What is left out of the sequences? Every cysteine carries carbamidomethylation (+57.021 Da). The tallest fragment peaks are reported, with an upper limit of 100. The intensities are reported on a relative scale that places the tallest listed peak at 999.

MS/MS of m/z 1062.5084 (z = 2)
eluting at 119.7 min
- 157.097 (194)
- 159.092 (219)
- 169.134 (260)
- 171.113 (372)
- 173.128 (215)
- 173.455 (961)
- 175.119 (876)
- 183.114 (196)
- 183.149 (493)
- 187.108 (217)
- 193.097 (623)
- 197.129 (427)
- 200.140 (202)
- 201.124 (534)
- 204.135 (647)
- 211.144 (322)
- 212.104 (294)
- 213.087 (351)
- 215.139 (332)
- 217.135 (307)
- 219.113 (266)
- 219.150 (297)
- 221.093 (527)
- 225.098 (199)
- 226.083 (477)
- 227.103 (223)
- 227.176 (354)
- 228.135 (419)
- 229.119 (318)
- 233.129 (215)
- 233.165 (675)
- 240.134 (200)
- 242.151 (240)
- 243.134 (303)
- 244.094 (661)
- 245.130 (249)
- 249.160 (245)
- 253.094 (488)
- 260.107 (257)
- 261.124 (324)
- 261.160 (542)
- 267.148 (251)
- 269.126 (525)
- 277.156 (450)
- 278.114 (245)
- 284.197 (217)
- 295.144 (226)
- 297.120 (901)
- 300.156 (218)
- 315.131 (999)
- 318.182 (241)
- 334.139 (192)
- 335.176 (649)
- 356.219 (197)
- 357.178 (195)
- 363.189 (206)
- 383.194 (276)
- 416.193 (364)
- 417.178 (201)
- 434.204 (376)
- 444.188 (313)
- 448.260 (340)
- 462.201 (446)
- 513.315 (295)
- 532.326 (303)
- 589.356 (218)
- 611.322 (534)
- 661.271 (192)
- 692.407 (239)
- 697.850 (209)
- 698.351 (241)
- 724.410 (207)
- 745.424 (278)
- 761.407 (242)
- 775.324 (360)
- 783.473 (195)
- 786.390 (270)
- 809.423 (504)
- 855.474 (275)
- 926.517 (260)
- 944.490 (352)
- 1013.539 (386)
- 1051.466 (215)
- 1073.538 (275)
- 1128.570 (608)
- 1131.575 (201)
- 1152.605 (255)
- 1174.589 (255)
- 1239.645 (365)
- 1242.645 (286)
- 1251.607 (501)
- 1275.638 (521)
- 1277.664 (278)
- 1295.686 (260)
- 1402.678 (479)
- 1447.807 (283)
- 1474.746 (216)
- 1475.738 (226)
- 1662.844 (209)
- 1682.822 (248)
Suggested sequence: ENAFFINNTEGYLYLMGK - 99%
PTMs: none
Chemical formula: C98H142N22O29S
Calculated mass: 2123.0034 Da
Mass error: -0.5 ppm
Bond coverage: 12 of 17
Observed mass: 2123.002 Da
What each peak is: 187.108: y2-NH3, 204.135: y2, 226.083: b2-H2O, 244.094: b2, 297.120: b3-H2O, 315.131: b3, 335.176: y3, 434.204: a4, 444.188: b4-H2O, 448.260: y4, 462.201: b4, 611.322: y5, 724.410: y6, 944.490: y8, 1073.538: y9, 1174.589: y10, 1402.678: y12, 1662.844: y14

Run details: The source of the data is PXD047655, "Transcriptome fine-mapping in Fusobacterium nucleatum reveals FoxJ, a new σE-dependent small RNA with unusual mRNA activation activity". organism=Fusobacterium nucleatum subsp. nucleatum ATCC 23726. Conditions of this sample: strain: ATCC 23726; material: cells; genome: NZ_CP028109.1. The digest was prepared with trypsin. MS2 spectra: HCD, acquired on Orbitrap Fusion.